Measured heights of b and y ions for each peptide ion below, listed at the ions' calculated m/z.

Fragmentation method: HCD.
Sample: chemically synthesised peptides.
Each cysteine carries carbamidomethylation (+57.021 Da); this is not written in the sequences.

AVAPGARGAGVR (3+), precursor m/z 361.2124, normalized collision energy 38
171.113 : 88 [b2+]
175.119 : 93 [y1+]
242.150 : 5 [b3+]
274.187 : 2 [y2+]
308.188 : 3 [y6++]
331.209 : 9 [y3+]
343.706 : 10 [y7++]
372.217 : 100 [y8++]
402.246 : 7 [y4+]
420.744 : 98 [y9++]
456.262 : 79 [y10++]
459.267 : 64 [y5+]
505.796 : 5 [y11++]
686.406 : 2 [y7+]

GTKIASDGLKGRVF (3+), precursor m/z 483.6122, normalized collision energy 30
159.076 : 7 [b2+]
166.086 : 28 [y1+]
287.171 : 11 [b3+]
303.690 : 13 [y5++]
360.232 : 3 [y6++]
388.742 : 50 [y7++]
400.255 : 15 [b4+]
446.256 : 7 [y8++]
471.293 : 3 [b5+]
478.277 : 37 [y4+]
489.772 : 22 [y9++]
525.291 : 76 [y10++]
558.325 : 1 [b6+]
581.833 : 100 [y11++]
606.372 : 23 [y5+]
645.880 : 18 [y12++]
673.352 : 8 [b7+]
719.456 : 2 [y6+]
730.373 : 7 [b8+]
776.478 : 5 [y7+]
843.457 : 2 [b9+]
891.505 : 2 [y8+]
978.537 : 4 [y9+]
1049.574 : 4 [y10+]

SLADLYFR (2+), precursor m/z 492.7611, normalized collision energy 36
175.119 : 20 [y1+]
201.123 : 38 [b2+]
272.160 : 4 [b3+]
322.187 : 9 [y2+]
387.187 : 2 [b4+]
485.251 : 21 [y3+]
598.335 : 66 [y4+]
713.362 : 40 [y5+]
784.399 : 100 [y6+]
897.483 : 2 [y7+]

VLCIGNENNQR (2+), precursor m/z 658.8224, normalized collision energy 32
175.119 : 6 [y1+]
213.160 : 15 [b2+]
303.178 : 3 [y2+]
373.190 : 30 [b3+]
417.220 : 4 [y3+]
472.731 : 2 [y8++]
531.263 : 13 [y4+]
552.746 : 4 [y9++]
660.306 : 9 [y5+]
774.349 : 14 [y6+]
831.370 : 100 [y7+]
944.454 : 42 [y8+]
1104.485 : 38 [y9+]
1217.569 : 2 [y10+]

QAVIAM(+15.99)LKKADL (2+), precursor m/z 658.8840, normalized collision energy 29
132.102 : 11 [y1+]
200.103 : 71 [b2+]
247.129 : 10 [y2+]
299.171 : 100 [b3+]
318.166 : 5 [y3+]
412.255 : 21 [b4+]
417.741 : 4 [y7++]
446.261 : 42 [y4+]
453.260 : 18 [y8++]
483.293 : 5 [b5+]
500.305 : 4 [b9++]
509.802 : 21 [y9++]
535.823 : 13 [b10++]
559.336 : 35 [y10++]
574.356 : 22 [y5+]
593.337 : 58 [b11++]
594.855 : 20 [y11++]
630.328 : 12 [b6+]
687.440 : 22 [y6+]
743.412 : 6 [b7+]
834.475 : 23 [y7+]
905.512 : 58 [y8+]
999.602 : 3 [b9+]
1018.597 : 50 [y9+]
1117.665 : 26 [y10+]
1188.702 : 3 [y11+]

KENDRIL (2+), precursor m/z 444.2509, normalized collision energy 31
132.102 : 3 [y1+]
258.145 : 3 [b2+]
322.162 : 7 [b5++]
401.287 : 15 [y3+]
516.314 : 5 [y4+]
630.357 : 60 [y5+]
643.316 : 3 [b5+]
759.400 : 100 [y6+]